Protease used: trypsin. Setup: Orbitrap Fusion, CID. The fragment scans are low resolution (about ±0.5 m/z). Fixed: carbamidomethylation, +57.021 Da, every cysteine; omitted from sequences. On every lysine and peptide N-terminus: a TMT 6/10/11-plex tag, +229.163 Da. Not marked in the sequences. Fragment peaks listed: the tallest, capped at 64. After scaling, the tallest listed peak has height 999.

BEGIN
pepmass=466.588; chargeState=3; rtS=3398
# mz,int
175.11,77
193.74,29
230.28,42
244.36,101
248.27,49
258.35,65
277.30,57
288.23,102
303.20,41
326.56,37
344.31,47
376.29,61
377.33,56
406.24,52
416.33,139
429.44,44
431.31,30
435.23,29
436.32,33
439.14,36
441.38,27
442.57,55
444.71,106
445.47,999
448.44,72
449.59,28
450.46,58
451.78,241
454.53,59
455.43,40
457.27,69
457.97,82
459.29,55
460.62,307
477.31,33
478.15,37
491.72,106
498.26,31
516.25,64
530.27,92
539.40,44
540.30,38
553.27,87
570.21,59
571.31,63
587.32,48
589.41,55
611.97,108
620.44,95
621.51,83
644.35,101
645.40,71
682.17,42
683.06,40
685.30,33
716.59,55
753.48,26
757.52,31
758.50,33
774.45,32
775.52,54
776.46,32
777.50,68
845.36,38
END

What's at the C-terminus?
It is arginine (R).

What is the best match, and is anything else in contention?
1) GATWAEHLQR - 0.99

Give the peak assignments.
460.62 = prec-H2O+++ | 416.33 = y3 | 491.72 = b7++ | 553.27 = y4 | 175.11 = y1 | 459.29 = b3 | 303.20 = y2 | 845.36 = b6 | 431.31 = a3 | 753.48 = y6

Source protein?
Uncharacterized protein (PAPYR_3567, A0ABQ8UN03), residues 1672 to 1681.

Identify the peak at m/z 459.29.
mz=459.29; ion=b3; description=the first 3 residues (GAT), charge 1+

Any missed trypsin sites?
Missed cleavages: none.